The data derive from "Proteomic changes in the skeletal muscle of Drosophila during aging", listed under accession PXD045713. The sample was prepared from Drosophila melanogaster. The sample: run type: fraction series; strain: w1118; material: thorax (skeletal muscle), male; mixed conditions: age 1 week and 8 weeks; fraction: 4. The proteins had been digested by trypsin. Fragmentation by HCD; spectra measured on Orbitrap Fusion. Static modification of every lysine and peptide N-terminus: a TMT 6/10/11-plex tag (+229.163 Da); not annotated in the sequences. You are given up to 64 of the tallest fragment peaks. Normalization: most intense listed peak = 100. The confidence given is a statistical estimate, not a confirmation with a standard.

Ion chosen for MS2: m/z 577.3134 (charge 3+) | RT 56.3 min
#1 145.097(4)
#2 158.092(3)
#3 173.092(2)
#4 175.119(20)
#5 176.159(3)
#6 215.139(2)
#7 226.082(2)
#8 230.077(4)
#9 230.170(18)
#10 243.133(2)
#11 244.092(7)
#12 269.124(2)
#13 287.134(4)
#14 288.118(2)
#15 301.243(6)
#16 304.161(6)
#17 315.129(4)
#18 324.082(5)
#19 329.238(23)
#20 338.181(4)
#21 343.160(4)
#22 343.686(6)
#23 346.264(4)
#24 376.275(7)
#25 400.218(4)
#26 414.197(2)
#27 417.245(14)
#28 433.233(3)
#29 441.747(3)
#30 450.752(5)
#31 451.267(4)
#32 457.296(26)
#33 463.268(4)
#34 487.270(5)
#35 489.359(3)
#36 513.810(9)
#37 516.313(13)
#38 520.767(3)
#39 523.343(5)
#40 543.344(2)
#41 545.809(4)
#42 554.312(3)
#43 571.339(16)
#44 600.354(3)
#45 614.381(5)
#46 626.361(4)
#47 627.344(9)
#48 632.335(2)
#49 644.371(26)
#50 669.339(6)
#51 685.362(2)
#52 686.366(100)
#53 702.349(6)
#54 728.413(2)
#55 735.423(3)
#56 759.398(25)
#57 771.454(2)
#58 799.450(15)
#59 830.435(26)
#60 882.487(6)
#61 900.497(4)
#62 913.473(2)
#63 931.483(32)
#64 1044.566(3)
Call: EQLQQELIENTR
Conf.: 90%
Monoisotopic mass: 1728.9209 Da | Matched intensity: 28% | Protein match: Protein KRI1 homolog (CG5645, Q9VTU0) | Position in protein: 459-470 | Organism: Drosophila melanogaster | Residues the ladder does not order: Q5-L7, I8-T11
Assigned peaks:
#1 145.097(4) (n/a)
#2 158.092(3) (y1-NH3)
#3 173.092(2) (n/a)
#4 175.119(20) (y1)
#5 176.159(3) (n/a)
#6 215.139(2) (n/a)
#7 226.082(2) (n/a)
#8 230.077(4) (n/a)
#9 230.170(18) (tag ion)
#10 243.133(2) (n/a)
#11 244.092(7) (n/a)
#12 269.124(2) (n/a)
#13 287.134(4) (n/a)
#14 288.118(2) (n/a)
#15 301.243(6) (n/a)
#16 304.161(6) (n/a)
#17 315.129(4) (n/a)
#18 324.082(5) (n/a)
#19 329.238(23) (n/a)
#20 338.181(4) (n/a)
#21 343.160(4) (n/a)
#22 343.686(6) (n/a)
#23 346.264(4) (n/a)
#24 376.275(7) (n/a)
#25 400.218(4) (n/a)
#26 414.197(2) (n/a)
#27 417.245(14) (n/a)
#28 433.233(3) (n/a)
#29 441.747(3) (n/a)
#30 450.752(5) (n/a)
#31 451.267(4) (n/a)
#32 457.296(26) (n/a)
#33 463.268(4) (n/a)
#34 487.270(5) (b2)
#35 489.359(3) (n/a)
#36 513.810(9) (n/a)
#37 516.313(13) (n/a)
#38 520.767(3) (n/a)
#39 523.343(5) (n/a)
#40 543.344(2) (n/a)
#41 545.809(4) (n/a)
#42 554.312(3) (n/a)
#43 571.339(16) (n/a)
#44 600.354(3) (b3)
#45 614.381(5) (n/a)
#46 626.361(4) (n/a)
#47 627.344(9) (n/a)
#48 632.335(2) (y5)
#49 644.371(26) (n/a)
#50 669.339(6) (n/a)
#51 685.362(2) (n/a)
#52 686.366(100) (y11^2)
#53 702.349(6) (n/a)
#54 728.413(2) (b4)
#55 735.423(3) (n/a)
#56 759.398(25) (n/a)
#57 771.454(2) (n/a)
#58 799.450(15) (n/a)
#59 830.435(26) (n/a)
#60 882.487(6) (n/a)
#61 900.497(4) (n/a)
#62 913.473(2) (n/a)
#63 931.483(32) (n/a)
#64 1044.566(3) (n/a)